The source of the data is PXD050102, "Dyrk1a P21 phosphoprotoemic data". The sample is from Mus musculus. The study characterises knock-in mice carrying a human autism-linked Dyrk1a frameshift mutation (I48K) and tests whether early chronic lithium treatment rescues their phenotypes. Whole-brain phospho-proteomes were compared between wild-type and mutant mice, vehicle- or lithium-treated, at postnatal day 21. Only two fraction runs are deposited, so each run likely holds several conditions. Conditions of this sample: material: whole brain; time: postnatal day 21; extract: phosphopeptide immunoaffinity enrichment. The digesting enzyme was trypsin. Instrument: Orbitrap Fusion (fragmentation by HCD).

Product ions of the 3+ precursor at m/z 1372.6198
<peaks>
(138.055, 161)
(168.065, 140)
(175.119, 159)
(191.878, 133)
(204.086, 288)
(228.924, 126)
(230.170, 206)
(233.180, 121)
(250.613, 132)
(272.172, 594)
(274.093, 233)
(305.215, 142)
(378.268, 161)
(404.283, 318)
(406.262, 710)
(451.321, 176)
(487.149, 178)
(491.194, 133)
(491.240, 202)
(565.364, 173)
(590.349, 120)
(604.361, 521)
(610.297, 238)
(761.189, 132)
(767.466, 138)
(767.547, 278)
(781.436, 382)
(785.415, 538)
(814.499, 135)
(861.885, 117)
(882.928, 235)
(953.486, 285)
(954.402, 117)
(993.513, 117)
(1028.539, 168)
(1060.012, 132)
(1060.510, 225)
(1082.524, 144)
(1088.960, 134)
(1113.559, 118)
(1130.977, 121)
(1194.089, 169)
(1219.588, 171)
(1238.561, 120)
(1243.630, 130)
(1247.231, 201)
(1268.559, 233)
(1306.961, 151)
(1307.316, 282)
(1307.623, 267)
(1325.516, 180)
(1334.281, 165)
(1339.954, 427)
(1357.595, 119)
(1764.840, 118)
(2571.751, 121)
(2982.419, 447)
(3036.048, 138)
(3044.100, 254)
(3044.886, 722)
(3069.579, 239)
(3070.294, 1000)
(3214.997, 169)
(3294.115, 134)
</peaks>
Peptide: (+304.21)-VADSSSFDEDSSDALS(+79.97)PEQPASHESQGSVPSPLESR
Confidence: 0.45
Lower-ranked matches: (+304.21)-VADSSSFDEDS(+79.97)SDALSPEQPASHESQGSVPSPLESR - 0.20; (+304.21)-VADSSSFDEDSS(+79.97)DALSPEQPASHESQGSVPSPLESR - 0.20
Peak identities (first sequence): 175.119 = y1+ | 305.215 = intact tag | 404.283 = b1+ | 590.349 = b3+ | 785.415 = y7+ | 882.928 = y17++ | 1028.539 = y10+ | 1060.012 = y20++ | 1060.510 = y20++ isotope | 1243.630 = y12+ | 1339.954 = parent-H3PO4+++ | 1357.595 = b10+ | 1764.840 = y17+ | 3070.294 = b26-H2O+